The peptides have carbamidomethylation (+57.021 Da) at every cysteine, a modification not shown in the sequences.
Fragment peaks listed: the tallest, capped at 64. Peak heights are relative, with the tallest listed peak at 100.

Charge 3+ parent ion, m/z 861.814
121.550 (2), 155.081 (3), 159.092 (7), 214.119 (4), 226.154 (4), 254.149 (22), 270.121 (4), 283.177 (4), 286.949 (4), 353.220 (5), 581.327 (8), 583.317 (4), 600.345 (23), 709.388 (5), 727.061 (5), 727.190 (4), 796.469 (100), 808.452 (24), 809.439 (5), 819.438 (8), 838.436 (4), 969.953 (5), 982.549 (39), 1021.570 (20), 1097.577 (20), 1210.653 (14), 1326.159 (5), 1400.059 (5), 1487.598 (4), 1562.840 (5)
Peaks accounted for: {"600.345": "y5+", "796.469": "y7+ +PV", "982.549": "y8+ +W", "1097.577": "y9+ +D", "1210.653": "y10+ +L", "214.119": "b2+ +VN", "583.317": "b6+", "1021.570": "b10+", "283.177": "a3+", "155.081": "int(PG)", "254.149": "int(VPG)", "353.220": "int(VPGV)", "581.327": "int(PGVVLD)", "159.092": "W immonium"}
Best candidate: VNPGKSPEIVPGVVLDWPVPTVQR, 90%
Modifications: none; Monoisotopic mass: 2582.4221 Da; Backbone bonds with an ion: 8 of 23; From protein: Constitutive coactivator of PPAR-gamma-like protein 1 isoform X1 (LOC113502610, A0A7E5WH63); Organism: Trichoplusia ni; Observed mass: 2582.420 Da; Order not fixed by the main ion series: V1-N2, P3-S6, P7-V10, P11-V14, P18-V19, P20-R24

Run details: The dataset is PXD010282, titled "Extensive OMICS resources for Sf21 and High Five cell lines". The study's record names Spodoptera frugiperda and Trichoplusia ni. Sample conditions: strain: High Five; material: cells; extract: tryptic peptides, high pH reversed-phase prefractionated; method: MaxQuant Andromeda peak list, HCD FTMS. The protein sample was treated with trypsin for digestion. Fragment m/z values are singly charged equivalents where a charge could be assigned, and as recorded otherwise.